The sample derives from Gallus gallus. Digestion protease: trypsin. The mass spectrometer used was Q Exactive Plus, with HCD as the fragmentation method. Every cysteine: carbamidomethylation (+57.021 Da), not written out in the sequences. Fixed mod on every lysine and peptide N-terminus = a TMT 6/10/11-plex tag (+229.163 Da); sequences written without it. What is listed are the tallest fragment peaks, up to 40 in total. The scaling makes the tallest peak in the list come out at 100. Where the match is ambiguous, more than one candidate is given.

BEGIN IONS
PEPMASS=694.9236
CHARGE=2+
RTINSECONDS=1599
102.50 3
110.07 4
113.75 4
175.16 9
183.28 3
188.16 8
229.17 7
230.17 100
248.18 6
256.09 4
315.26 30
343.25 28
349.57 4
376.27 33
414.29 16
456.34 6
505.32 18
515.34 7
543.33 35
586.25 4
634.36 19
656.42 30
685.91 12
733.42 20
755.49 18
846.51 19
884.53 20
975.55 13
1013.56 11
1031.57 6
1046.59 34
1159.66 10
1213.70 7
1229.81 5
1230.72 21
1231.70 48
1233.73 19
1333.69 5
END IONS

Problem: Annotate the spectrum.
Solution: 230.17 cleaved tag; 315.26 a1; 343.25 b1; 376.27 y1; 414.29 b2; 505.32 y2; 515.34 a3; 543.33 b3; 634.36 y3; 656.42 b4; 685.91 parent-H2O^2; 733.42 y4; 755.49 b5; 846.51 y5; 884.53 b6; 975.55 y6; 1013.56 b7; 1046.59 y7

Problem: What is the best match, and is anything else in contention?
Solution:
* IAELVEEK | 99%